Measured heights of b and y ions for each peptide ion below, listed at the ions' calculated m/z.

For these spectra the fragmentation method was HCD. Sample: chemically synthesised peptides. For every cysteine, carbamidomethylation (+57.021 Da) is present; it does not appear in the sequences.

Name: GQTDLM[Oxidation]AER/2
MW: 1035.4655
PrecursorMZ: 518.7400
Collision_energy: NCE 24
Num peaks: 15
175.119 70 y1
186.087 619 b2
287.135 110 b3
304.162 50 y2
318.163 20 y5++
375.199 120 y3
402.162 30 b4
426.200 160 y7++
490.229 30 y8++
515.246 30 b5
522.234 190 y4
635.318 200 y5
662.281 20 b6
750.345 390 y6
851.393 999 y7

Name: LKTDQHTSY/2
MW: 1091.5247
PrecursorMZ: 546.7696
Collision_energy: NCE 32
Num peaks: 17
182.081 190 y1
242.186 410 b2
269.113 270 y2
343.234 40 b3
362.193 80 b6++
370.161 80 y3
412.717 160 b7++
456.233 120 b8++
458.261 100 b4
490.228 480 y8++
507.220 240 y4
635.278 150 y5
723.378 190 b6
750.305 100 y6
824.426 80 b7
851.353 999 y7
979.448 160 y8

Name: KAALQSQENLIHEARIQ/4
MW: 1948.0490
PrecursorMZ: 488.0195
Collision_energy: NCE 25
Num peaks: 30
147.076 80 y1
200.139 20 b2
256.663 250 b5++
260.160 10 y2
271.176 110 b3
300.179 80 b6++
364.208 30 b7++
377.204 80 y6++
384.261 440 b4
416.262 20 y3
428.730 20 b8++
433.746 100 y7++
445.246 60 b12+++
450.909 50 y11+++
479.920 130 y12+++
488.260 290 b13+++
490.288 70 y8++
512.319 270 b5
522.606 20 y13+++
547.309 370 y9++
560.301 20 y14+++
599.351 110 b6
601.667 30 b16+++
611.831 999 y10++
616.341 80 y5
675.860 310 y11++
719.376 769 y12++
727.410 40 b7
753.400 110 y6
866.484 30 y7